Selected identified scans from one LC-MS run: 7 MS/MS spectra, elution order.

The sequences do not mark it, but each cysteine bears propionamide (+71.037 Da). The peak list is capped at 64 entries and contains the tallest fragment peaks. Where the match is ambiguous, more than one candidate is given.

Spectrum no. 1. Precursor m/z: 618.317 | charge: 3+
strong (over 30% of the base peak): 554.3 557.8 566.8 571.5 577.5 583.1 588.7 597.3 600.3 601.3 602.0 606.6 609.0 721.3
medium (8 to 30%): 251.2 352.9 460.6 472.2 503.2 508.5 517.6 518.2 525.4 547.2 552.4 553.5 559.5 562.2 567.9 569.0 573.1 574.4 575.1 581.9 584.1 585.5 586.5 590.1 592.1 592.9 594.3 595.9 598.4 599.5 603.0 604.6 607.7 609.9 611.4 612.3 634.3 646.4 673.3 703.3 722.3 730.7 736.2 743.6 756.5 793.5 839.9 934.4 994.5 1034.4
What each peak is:
251.2: b2
460.6: b9^2
503.2: b5-H2O
518.2: y8^2
547.2: b10^2
566.8: y9^2
588.7: b11-H2O^2
634.3: b6
703.3: b7-H2O
721.3: b7
722.3: b7+i
839.9: b15^2
934.4: y7
Candidate sequences:
- LHVGNISPTCTNQELR: high
Precursor neutral mass: 1851.929 Da

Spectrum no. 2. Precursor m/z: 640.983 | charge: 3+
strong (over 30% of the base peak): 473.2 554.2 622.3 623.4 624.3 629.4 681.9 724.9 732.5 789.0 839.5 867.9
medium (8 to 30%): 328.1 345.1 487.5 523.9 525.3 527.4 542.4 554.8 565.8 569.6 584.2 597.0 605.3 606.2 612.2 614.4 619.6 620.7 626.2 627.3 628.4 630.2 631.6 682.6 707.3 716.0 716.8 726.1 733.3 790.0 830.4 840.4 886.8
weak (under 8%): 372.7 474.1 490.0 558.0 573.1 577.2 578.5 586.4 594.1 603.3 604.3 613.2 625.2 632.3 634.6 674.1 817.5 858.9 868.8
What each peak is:
345.1: b3
372.7: y6^2
473.2: y4
474.1: y4+i
523.9: b9^2
624.3: y10^2
681.9: y11^2
716.0: b12-H2O^2
724.9: b12^2
732.5: y12^2
789.0: y13^2
830.4: b7-H2O or y14-H2O^2
839.5: y14^2
867.9: y15^2
Candidate sequences:
- WGTLTDCVVMRDPQTK: very high
Precursor neutral mass: 1919.927 Da

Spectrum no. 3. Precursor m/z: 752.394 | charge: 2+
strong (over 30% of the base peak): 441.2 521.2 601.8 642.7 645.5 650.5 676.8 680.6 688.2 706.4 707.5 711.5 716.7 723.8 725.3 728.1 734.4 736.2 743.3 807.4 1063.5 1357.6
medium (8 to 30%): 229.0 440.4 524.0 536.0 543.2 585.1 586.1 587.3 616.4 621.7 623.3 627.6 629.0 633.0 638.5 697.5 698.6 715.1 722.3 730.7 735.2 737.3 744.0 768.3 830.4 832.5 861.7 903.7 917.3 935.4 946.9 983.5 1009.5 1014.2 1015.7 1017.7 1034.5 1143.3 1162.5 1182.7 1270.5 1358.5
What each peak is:
229.0: b2
441.2: b4
521.2: y4
638.5: y11^2
697.5: b6
736.2: y6
737.3: y6+i
743.3: precursor-H2O^2
768.3: b7
807.4: y7
935.4: y8
983.5: b9
1063.5: y9
1162.5: y10
1270.5: b11
1357.6: b12
1358.5: b12+i
Candidate sequences:
- DLLVQQASQCLSK: very high
Precursor neutral mass: 1502.773 Da

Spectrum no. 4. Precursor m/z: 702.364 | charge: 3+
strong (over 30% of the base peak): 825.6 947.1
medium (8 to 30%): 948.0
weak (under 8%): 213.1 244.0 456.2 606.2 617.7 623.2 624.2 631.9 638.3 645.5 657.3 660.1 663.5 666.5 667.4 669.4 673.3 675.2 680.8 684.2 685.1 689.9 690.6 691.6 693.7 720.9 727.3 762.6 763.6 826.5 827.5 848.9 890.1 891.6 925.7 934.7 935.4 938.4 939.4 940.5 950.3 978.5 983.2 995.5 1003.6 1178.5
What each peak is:
456.2: b4
631.9: y18^3
669.4: y19^3
825.6: y16^2
890.1: y17^2
891.6: y8
947.1: y18^2
1003.6: y19^2
Candidate sequences:
- VINEPTAAALAYGLDKSEDK: high
Precursor neutral mass: 2104.070 Da

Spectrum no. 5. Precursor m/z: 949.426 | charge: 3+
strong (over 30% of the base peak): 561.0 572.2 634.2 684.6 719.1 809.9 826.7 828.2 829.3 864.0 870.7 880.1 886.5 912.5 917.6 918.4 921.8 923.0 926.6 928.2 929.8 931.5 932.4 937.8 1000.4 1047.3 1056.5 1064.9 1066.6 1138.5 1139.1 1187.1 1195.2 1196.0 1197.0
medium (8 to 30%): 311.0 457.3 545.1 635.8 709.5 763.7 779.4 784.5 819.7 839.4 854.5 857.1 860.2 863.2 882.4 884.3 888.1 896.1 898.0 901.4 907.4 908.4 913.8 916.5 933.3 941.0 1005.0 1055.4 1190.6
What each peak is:
457.3: b4
572.2: b5
763.7: y13^2
828.2: y15^2
912.5: b18^2
1000.4: y19^2
1064.9: y20^2
1138.5: y21^2
1196.0: y22^2
Candidate sequences:
- (ac)-ADDLDFETGDAGASATFPM(ox)QCSALRK: high
Precursor neutral mass: 2845.256 Da

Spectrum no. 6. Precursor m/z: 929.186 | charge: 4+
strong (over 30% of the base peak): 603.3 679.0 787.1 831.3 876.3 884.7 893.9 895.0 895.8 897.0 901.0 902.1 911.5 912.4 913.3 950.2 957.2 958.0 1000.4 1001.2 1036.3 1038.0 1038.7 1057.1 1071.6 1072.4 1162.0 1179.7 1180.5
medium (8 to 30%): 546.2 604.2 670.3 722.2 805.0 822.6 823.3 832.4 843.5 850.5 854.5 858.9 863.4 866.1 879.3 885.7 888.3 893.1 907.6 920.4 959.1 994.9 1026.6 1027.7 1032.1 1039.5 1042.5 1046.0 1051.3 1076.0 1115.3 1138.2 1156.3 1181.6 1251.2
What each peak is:
546.2: y6
603.3: y7
604.2: y7+i
679.0: y15^2
787.1: b14^2 or b22^3
822.6: b15^2
831.3: y9 or b7
876.3: b25^3
879.3: b17^2
901.0: y19^2
1000.4: b29^3
1036.3: y22^2
1038.0: b30^3
1057.1: b31^3
1071.6: y23^2
1076.0: b32^3
1115.3: b21^2
1179.7: b22^2
Candidate sequences:
- ADLM(ox)DRLQAALDNEAGGRPAM(ox)EPGNGSLDLGGDAAGR: very high
Precursor neutral mass: 3712.715 Da

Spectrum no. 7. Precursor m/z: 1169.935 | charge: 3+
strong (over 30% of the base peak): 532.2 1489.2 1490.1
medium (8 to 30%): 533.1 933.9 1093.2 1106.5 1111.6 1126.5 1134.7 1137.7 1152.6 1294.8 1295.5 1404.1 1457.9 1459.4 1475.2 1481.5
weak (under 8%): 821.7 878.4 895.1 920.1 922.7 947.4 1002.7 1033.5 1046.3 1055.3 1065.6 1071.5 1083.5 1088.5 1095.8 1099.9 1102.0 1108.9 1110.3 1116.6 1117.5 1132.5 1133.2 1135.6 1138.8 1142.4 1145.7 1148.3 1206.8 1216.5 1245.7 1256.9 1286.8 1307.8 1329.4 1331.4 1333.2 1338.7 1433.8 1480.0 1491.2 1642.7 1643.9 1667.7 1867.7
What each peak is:
532.2: y4
533.1: y4+i
821.7: y15^2
878.4: b7
933.9: b16^2
1033.5: y9
1294.8: b23^2
1404.1: b25^2
1489.2: b27^2
Candidate sequences:
- LQVEHPCTEM(ox)VADVNLPAAQLQIAM(ox)GIPLFR: high
Precursor neutral mass: 3506.783 Da

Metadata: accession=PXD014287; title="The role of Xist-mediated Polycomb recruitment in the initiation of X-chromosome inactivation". Source organism: Mus musculus. The digesting enzyme was trypsin. Spectra from LTQ Orbitrap Velos. The fragment scans are low resolution (about ±0.5 m/z).